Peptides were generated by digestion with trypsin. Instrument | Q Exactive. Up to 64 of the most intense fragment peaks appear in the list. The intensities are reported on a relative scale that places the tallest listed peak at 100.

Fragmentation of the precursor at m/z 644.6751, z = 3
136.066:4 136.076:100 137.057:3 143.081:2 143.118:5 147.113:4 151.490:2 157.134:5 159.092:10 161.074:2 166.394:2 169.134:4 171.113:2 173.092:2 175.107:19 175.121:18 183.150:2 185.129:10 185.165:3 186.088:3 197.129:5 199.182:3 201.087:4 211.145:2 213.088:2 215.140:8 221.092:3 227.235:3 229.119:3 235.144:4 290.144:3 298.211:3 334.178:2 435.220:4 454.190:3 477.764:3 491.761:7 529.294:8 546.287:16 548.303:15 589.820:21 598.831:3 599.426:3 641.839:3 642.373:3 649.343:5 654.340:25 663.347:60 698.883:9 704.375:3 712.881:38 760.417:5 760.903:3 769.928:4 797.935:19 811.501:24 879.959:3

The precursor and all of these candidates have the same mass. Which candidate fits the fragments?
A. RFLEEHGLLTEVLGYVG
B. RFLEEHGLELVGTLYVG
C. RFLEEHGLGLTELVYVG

Option A. Matching the b and y ions to the spectrum gives 8 for A, 4 for B and 4 for C.

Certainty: probable
Ion assignments:
136.08  imm. Y
663.35  b11(2+)
712.88  b12(2+)
654.34  b11-H2O(2+)
589.82  b10-H2O(2+)
797.94  b14(2+)
175.11  y2
548.30  b9(2+)
215.14  internal LT
491.76  b8(2+)
143.12  internal GL-CO
760.42  b13-H2O(2+)
197.13  internal LT-H2O
435.22  b7(2+)
760.90  b13-NH3(2+)
229.12  internal EV
704.38  b12-NH3(2+)
221.09  internal GY
598.83  b10(2+)
334.18  internal LGY
171.11  internal GL